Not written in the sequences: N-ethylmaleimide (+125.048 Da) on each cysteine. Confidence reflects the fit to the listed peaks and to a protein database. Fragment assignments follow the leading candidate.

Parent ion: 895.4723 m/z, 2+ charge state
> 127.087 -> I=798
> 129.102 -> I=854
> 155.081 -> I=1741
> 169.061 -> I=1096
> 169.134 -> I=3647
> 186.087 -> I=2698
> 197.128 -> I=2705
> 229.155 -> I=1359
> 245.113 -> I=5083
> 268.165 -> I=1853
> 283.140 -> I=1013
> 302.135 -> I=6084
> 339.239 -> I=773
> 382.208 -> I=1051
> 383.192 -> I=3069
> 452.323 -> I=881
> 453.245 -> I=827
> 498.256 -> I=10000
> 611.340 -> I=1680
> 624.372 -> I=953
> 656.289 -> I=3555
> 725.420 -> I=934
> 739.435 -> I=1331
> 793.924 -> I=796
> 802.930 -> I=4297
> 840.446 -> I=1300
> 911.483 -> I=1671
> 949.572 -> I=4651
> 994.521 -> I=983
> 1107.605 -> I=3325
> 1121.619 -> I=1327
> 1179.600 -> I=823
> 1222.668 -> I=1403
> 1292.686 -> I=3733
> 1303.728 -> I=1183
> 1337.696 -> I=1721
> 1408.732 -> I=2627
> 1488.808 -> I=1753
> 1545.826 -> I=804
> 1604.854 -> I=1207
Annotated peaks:
* 245.113 = y_2 +PE
* 302.135 = y_3 +G
* 498.256 = y_5 +PV
* 611.340 = y_6 +I
* 739.435 = y_7 +K
* 949.572 = y_9 +PI
* 1121.619 = y_11 +GD
* 1222.668 = y_12 +T
* 1337.696 = y_13 +D
* 1408.732 = y_14 +A
* 1604.854 = y_16 +PV
* 802.930 = y_16^2
* 186.087 = b_2 +GQ
* 283.140 = b_3 +P
* 382.208 = b_4 +V
* 453.245 = b_5 +A
* 1179.600 = b_12
* 1292.686 = b_13 +I
* 1488.808 = b_15 +PV
* 1545.826 = b_16 +G
* 383.192 = y_4-H2O
* 793.924 = y_16-H2O^2
* 169.061 = b_2-NH3
* 127.087 = GP-CO internal
* 155.081 = GP internal
* 169.134 = PV-CO internal
* 197.128 = PV internal
* 268.165 = PVA internal
* 339.239 = PIK internal
* 452.323 = PIKI internal
Top hit: GQPVADTGDPIKIPVGPE (confidence 99%)
Elemental formula: C79H128N20O27 | Calculated mass: 1788.9258 Da | Mass error: +2.4 ppm | Cleavages seen: 12 of 17 | Precursor neutral mass: 1788.930 Da | Stretches of unproven order: G1-Q2, G8-D9, P10-I11, P14-V15, P17-E18

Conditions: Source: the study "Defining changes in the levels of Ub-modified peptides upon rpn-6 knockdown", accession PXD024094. Organism: Caenorhabditis elegans. Sample details: material: whole worms; genotype: wild type; time: day 5 of adulthood; extract: diGly (K-ε-GG) peptide enrichment; treatment: vector RNAi (control). Digested with trypsin. The mass spectrometer used was Q Exactive HF, with HCD as the fragmentation method.